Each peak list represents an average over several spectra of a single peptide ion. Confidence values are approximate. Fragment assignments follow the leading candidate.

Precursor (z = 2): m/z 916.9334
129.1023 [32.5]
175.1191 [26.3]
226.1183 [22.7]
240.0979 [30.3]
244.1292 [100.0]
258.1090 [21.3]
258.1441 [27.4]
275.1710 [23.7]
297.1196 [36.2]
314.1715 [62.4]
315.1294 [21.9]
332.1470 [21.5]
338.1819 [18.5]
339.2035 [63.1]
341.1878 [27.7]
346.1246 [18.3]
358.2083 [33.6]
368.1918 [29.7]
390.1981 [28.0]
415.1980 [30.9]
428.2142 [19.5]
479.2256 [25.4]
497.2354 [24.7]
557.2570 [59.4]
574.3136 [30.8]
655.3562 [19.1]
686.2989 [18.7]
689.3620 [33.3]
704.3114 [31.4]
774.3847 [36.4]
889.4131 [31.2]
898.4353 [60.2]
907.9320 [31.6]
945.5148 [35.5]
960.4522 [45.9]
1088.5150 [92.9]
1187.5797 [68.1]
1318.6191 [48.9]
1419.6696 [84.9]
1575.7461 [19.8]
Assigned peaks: 175.12 is y1 +R; 338.18 is y2 +Y; 574.31 is y4 +HV; 774.38 is y6 +AE; 889.41 is y7 +D; 960.45 is y8 +A; 1088.52 is y9 +Q; 1187.58 is y10 +V; 1318.62 is y11 +M; 1419.67 is y12 +T; 1575.75 is y14 +GV; 258.11 is b2 +EQ; 315.13 is b3 +G; 240.10 is b2-H2O; 297.12 is b3-H2O; 497.24 is b5-H2O; 907.93 is precursor-H2O^2; 258.14 is internal GVT
Likeliest peptide: EQGVTMVQADAEHVYR
Assignment confidence: 99%
Elemental formula: C77H121N23O27S; Matched intensity: 47%

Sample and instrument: Species of origin: Escherichia coli. Fragmentation type: HCD.